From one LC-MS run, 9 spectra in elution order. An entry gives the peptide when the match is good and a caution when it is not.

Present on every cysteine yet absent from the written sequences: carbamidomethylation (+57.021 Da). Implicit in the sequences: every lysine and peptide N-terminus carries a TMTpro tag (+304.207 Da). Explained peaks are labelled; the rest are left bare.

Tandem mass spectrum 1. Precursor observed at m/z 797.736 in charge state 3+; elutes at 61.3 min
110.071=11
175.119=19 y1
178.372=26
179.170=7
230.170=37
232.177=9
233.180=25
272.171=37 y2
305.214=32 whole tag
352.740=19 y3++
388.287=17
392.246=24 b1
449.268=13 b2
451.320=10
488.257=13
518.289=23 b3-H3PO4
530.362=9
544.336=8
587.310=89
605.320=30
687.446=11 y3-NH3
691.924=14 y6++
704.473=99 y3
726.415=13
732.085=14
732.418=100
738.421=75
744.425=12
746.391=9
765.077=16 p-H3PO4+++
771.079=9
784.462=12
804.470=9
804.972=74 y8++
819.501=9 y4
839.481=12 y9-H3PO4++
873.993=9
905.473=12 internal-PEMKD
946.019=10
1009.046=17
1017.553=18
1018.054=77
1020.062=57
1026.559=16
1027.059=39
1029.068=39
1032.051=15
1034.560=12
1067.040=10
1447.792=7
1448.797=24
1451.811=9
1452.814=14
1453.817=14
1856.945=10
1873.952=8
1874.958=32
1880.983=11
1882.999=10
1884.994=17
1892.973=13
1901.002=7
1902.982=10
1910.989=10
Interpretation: SGS(+79.97)S(+79.97)PEMKDKPR - 0.99
Cleavages seen: 8 of 11
Neutral mass: 2390.186 Da

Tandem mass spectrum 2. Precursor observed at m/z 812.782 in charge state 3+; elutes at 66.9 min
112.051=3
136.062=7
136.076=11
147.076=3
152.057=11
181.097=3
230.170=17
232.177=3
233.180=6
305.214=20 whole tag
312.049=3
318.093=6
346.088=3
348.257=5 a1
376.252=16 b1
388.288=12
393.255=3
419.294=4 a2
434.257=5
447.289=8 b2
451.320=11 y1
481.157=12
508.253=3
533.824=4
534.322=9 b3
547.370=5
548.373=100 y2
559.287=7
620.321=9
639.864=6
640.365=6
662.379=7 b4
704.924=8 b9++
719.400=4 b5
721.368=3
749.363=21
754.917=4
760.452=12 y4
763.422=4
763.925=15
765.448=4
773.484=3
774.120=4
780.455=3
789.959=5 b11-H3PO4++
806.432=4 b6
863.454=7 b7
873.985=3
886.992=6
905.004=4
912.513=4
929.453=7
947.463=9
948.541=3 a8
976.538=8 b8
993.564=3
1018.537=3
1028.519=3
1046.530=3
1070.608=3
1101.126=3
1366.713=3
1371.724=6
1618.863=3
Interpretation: AASQGSGLKTS(+79.97)PDPK - 0.90 or AASQGSGLKT(+79.97)SPDPK - 0.05
Same sequence; the site is what is uncertain.
Cleavages seen: 12 of 14
Neutral mass: 2435.324 Da

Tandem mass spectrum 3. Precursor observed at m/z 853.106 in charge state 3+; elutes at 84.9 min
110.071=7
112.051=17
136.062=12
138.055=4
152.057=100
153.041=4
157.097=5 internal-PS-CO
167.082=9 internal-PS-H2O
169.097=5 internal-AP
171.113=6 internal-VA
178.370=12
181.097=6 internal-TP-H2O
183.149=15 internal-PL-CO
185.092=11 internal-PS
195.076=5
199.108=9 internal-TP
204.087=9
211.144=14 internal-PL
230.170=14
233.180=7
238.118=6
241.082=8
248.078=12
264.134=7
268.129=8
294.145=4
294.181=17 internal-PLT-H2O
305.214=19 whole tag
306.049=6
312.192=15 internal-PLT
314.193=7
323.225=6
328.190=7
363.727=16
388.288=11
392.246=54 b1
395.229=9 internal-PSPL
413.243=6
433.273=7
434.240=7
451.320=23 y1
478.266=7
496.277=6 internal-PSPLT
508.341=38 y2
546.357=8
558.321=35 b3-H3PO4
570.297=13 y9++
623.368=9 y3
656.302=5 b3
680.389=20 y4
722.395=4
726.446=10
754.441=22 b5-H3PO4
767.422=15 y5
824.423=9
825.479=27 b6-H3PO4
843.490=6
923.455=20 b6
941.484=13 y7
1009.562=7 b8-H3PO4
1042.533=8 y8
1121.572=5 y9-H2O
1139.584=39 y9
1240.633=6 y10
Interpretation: SPS(+79.97)PVAPSPLTPTSSSGDGK - 0.98
Cleavages seen: 12 of 19
Neutral mass: 2556.296 Da

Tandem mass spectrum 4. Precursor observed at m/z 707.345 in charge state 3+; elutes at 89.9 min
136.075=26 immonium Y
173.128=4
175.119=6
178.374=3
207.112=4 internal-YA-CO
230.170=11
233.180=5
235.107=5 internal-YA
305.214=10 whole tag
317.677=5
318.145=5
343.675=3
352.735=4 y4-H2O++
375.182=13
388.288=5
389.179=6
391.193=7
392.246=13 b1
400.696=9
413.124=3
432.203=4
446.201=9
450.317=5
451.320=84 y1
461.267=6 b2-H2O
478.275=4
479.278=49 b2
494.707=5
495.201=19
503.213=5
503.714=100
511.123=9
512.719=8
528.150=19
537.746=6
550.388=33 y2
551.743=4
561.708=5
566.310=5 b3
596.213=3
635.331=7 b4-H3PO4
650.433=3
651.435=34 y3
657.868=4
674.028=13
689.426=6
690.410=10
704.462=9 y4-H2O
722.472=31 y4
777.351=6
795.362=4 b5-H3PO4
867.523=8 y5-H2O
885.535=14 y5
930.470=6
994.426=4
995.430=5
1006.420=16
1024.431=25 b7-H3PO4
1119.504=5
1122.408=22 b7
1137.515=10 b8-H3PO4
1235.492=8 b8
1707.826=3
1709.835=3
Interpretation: SSSS(+79.97)CNDLYATVK - 0.98
Cleavages seen: 9 of 12
Neutral mass: 2119.013 Da

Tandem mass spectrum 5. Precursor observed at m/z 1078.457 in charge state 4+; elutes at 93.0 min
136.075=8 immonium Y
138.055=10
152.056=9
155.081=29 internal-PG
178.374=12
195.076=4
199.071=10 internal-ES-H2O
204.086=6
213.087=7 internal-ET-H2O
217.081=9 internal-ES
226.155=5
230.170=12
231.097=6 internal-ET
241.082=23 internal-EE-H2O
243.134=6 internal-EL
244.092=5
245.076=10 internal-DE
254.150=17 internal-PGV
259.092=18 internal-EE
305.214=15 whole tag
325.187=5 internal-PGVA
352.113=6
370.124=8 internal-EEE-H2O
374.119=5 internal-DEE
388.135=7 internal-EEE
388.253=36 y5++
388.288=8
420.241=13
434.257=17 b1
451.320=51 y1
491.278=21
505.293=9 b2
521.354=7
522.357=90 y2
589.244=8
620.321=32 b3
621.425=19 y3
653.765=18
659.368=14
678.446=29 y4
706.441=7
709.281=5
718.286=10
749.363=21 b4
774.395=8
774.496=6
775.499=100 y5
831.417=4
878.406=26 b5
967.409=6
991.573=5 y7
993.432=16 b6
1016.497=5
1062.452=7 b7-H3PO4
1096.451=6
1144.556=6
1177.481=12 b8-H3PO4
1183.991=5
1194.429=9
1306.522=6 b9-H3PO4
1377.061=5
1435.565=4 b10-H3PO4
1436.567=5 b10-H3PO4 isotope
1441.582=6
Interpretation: EADEEDS(+79.97)DEETSYPERS(+79.97)EQEEELESEPGVAK - 0.40 or EADEEDS(+79.97)DEETS(+79.97)YPERSEQEEELESEPGVAK - 0.35 or EADEEDS(+79.97)DEET(+79.97)SYPERSEQEEELESEPGVAK - 0.15 or EADEEDS(+79.97)DEETSY(+79.97)PERSEQEEELESEPGVAK - 0.10
Same sequence; the site is what is uncertain.
Neutral mass: 4309.799 Da

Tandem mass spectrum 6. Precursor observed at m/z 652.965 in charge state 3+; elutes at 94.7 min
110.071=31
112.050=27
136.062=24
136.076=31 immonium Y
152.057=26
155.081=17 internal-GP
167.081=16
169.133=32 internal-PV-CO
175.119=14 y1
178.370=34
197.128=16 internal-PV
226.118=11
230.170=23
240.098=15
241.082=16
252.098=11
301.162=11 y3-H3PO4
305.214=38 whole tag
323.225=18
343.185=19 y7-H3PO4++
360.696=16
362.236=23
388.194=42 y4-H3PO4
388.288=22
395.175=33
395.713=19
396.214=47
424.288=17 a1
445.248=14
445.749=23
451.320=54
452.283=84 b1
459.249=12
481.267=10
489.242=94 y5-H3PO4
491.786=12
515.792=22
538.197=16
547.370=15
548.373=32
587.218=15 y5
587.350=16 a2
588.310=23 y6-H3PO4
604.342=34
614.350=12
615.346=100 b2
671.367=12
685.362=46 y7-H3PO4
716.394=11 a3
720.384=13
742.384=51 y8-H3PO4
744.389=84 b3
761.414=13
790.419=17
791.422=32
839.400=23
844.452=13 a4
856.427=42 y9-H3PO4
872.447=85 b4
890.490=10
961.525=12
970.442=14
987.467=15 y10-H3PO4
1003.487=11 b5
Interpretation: FYEQMNGPVTSGS(+79.97)R - 0.90 or FYEQMNGPVTS(+79.97)GSR - 0.05
Same sequence; the site is what is uncertain.
Cleavages seen: 7 of 13
Neutral mass: 1955.873 Da

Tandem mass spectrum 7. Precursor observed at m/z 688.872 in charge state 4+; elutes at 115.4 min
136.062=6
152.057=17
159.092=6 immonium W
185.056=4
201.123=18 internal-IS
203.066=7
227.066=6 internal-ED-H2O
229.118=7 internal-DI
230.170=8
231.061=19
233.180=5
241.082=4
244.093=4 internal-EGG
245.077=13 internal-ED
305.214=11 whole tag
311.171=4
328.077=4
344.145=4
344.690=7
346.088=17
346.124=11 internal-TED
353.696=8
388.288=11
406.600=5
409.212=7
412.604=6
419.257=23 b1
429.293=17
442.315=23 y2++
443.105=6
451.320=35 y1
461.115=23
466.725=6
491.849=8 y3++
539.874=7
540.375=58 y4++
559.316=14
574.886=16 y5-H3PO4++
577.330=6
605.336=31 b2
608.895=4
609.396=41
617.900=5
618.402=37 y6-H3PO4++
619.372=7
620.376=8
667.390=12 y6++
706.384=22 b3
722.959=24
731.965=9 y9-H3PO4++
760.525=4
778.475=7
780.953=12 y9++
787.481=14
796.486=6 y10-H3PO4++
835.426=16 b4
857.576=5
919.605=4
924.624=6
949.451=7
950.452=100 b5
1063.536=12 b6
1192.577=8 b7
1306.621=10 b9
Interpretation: NWTEDIEGGISS(+79.97)PVKK - 0.98
Cleavages seen: 13 of 15
Neutral mass: 2751.459 Da

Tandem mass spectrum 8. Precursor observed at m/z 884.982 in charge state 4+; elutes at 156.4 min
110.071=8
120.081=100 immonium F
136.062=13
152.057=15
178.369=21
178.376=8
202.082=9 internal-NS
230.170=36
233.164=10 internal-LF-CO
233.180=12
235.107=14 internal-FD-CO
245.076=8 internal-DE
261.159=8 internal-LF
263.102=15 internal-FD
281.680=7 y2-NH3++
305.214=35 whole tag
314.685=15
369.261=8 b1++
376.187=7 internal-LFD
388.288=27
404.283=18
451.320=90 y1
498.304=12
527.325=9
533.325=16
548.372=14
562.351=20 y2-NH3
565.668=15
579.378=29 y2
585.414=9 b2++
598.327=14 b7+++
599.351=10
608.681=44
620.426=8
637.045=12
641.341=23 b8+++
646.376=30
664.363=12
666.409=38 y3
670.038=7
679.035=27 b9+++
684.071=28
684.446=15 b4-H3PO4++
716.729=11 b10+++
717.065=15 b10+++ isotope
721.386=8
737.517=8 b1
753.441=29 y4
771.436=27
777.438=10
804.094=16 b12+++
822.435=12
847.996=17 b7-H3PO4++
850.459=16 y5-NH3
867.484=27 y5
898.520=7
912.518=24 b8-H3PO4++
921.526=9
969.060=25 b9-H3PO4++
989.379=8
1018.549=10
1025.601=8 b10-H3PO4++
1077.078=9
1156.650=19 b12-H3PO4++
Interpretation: KKS(+79.97)EPDDELLFDFLNSSQK - 0.99
Cleavages seen: 12 of 18
Neutral mass: 3535.899 Da

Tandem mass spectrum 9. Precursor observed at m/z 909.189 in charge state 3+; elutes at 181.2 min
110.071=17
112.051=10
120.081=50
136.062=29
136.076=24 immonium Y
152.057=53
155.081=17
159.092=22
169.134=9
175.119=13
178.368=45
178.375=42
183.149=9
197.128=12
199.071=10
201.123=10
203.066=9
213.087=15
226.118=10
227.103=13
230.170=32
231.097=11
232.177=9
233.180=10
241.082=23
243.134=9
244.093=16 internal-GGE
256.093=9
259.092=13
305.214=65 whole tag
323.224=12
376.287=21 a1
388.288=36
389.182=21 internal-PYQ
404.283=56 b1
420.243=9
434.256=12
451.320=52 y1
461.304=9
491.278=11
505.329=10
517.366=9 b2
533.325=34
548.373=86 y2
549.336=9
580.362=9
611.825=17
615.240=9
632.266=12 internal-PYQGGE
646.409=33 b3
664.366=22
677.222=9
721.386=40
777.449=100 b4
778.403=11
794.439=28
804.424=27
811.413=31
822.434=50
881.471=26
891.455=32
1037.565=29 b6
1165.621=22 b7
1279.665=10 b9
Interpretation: VLEMPYQGGELSMVILLPK - 0.99
Cleavages seen: 9 of 18
Neutral mass: 2724.545 Da

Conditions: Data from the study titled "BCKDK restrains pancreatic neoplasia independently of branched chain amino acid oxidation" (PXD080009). The sample was sourced from Mus musculus. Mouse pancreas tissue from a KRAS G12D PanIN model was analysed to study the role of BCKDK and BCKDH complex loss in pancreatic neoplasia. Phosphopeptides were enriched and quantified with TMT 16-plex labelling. Sample details: material: pancreas tissue; extract: phosphopeptide enrichment (Fe-NTA). Proteins were proteolysed with trypsin. Recorded with HCD fragmentation (instrument: Orbitrap Fusion Lumos).